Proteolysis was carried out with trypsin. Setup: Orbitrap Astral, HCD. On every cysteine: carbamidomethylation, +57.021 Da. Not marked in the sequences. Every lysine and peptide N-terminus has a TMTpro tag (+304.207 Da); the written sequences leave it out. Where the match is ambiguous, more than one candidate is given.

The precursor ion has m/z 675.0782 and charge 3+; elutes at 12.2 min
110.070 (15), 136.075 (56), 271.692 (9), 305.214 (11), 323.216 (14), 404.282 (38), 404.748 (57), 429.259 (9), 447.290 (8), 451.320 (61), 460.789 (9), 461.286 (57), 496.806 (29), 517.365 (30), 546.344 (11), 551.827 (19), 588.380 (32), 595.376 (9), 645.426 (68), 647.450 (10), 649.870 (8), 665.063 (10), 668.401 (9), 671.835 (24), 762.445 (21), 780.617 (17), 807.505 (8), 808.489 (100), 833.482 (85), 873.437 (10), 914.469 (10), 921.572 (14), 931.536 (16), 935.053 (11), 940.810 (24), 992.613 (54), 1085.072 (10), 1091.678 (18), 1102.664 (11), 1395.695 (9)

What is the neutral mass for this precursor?
Taking the proton mass 1.00728 off the m/z and then multiplying by 3 gives 2022.213 Da.

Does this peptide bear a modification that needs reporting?
No.

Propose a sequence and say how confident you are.
VIQYLAVVASSHK (prob. 99%)

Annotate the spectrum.
y1: 451.320
y2: 588.380
y4: 762.445
y5: 833.482
y8: 1102.664
y8++: 551.827
b1: 404.282
b2: 517.365
b3: 645.426
b4: 808.489
b5: 921.572
b6: 992.613
b7: 1091.678
H immonium: 110.070
Y immonium: 136.075
whole tag: 305.214

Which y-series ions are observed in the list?
y1, y2, y4, y5 and y8.

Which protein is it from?
Myosin-11 (MYH11, P35749), residues 191 to 203.